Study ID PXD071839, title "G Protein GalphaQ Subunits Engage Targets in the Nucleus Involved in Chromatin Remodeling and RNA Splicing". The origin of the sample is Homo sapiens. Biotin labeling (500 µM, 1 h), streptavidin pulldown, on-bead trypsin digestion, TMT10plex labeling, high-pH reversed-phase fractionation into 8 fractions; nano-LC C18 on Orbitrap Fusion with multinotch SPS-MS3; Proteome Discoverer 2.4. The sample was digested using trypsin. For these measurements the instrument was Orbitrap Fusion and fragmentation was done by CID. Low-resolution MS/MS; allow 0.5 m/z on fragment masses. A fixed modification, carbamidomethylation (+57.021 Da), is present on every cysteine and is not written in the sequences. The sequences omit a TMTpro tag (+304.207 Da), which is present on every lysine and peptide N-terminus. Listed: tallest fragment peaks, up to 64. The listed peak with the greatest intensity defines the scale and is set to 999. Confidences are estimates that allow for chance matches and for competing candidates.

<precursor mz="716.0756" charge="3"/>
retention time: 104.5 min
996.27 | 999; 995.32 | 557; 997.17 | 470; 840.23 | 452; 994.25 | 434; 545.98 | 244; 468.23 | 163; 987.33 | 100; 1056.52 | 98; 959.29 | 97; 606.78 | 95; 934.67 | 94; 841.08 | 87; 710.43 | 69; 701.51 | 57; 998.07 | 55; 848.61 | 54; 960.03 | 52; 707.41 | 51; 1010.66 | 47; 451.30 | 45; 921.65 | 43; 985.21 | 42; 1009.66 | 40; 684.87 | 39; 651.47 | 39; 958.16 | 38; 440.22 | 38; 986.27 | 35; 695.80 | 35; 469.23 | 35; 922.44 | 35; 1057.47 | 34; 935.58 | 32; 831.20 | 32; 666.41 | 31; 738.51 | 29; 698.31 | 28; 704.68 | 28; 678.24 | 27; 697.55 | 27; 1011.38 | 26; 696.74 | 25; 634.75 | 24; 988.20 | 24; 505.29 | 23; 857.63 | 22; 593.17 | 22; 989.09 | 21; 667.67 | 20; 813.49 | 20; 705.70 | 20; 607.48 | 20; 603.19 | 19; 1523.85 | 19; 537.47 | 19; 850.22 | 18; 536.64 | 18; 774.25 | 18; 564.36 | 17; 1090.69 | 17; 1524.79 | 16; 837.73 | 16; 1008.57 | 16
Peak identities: 451.30 y1, 651.47 y3, 738.51 y4, 934.67 y6, 1090.69 y7, 545.98 y7++, 667.67 y9++, 840.23 y12++, 468.23 b1, 666.41 b3, 1056.52 b6, 606.78 b7++, 848.61 b12++, 440.22 a1, 469.23 b1 13C, 935.58 y6 13C, 1057.47 b6 13C
Top hit: YPTFQDRPVSSLK [0.99]
Modifications: only the fixed ones; Formula: C86[13C]14H158N20[15N]4O27; Calculated mass: 2145.2079 Da; Error: -1.4 ppm; Cleavages seen: 8 of 12; Protein: SH3 domain-binding protein 4 (SH3BP4, Q9P0V3); Position in protein: 645-657; Observed mass: 2145.205 Da; Order not fixed by the main ion series: P2-T3, Q5-D6, P8-V9, S11-L12